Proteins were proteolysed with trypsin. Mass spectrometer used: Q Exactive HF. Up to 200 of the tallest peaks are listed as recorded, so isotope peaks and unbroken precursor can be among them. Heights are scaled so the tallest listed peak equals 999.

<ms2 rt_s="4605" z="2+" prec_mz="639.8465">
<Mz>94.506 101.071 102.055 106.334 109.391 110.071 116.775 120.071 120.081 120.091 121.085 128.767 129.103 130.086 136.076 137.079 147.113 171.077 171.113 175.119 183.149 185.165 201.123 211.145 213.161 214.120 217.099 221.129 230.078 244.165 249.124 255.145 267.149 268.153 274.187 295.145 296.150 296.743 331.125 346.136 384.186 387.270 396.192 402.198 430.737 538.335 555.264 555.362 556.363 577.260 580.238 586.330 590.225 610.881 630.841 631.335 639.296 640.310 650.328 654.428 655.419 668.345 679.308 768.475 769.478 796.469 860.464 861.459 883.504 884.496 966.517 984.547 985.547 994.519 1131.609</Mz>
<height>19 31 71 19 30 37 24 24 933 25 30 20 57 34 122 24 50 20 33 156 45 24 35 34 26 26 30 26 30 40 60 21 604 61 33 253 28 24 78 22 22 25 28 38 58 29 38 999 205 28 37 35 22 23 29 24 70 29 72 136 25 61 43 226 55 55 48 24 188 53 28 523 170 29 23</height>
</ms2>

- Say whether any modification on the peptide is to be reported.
  No.

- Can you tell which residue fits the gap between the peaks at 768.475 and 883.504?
  They sit 115.029 apart, and that matches aspartate (D) (residue mass 115.027).

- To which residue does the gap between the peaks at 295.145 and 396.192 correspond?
  The spacing comes out at 101.047. That corresponds to threonine (T), residue mass 101.048.

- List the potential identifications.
  FFTDNVPALVR
Estimated confidence: almost certain, 99%
Close rivals: none close

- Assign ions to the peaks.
  555.36 -> y5 | 120.08 -> immonium F | 267.15 -> a2 | 984.55 -> y9 | 295.15 -> b2 | 768.48 -> y7 | 556.36 -> y5 iso1 | 883.50 -> y8 | 985.55 -> y9 iso1 | 175.12 -> y1 | 654.43 -> y6 | 331.13 -> internal TDN | 268.15 -> a2 iso1 | 249.12 -> internal FT | 769.48 -> y7 iso1 | 274.19 -> y2 | 121.09 -> immonium F iso1 | 230.08 -> internal DN | 538.34 -> y5-NH3 | 630.84 -> p-H2O(2+) | 396.19 -> b3 | 296.15 -> b2 iso1 | 214.12 -> internal NV | 213.16 -> internal LV | 221.13 -> internal FT-CO | 387.27 -> y3 | 631.34 -> p-NH3(2+) | 185.17 -> internal LV-CO | 1131.61 -> y10